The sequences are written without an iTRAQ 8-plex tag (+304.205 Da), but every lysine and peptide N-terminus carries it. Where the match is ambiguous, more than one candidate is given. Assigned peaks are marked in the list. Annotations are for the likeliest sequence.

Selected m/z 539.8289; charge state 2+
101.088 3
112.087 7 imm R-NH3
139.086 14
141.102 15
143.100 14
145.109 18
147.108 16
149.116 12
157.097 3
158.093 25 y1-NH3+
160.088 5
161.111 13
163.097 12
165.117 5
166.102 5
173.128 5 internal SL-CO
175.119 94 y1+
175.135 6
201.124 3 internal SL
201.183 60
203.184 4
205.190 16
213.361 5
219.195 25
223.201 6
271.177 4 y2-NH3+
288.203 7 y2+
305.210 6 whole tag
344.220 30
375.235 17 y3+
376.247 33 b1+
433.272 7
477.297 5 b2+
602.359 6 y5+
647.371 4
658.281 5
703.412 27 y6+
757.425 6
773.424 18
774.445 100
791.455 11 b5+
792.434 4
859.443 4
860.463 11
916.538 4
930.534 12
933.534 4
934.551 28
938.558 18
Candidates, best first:
1) ATLNSLR - 0.98
Modifications: only the fixed ones; Calculated monoisotopic mass: 1077.6449 Da; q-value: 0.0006; Species: Acanthochromis polyacanthus; Precursor neutral mass: 1077.643 Da; Order not shown by the fragments: L3-N4

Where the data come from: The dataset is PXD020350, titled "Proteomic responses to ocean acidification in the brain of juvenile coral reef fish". The sample analysed here came from Acanthochromis polyacanthus. Experimental condition: material: whole brain; time: juvenile, 5 weeks old; extract: protein, tryptic peptides, SCX fractionated; mixed channels: control and elevated CO2 (short-term, long-term, inter-generational) for sensitive and tolerant parental phenotypes. The enzyme used for digestion was trypsin. Acquisition instrument: Q Exactive HF.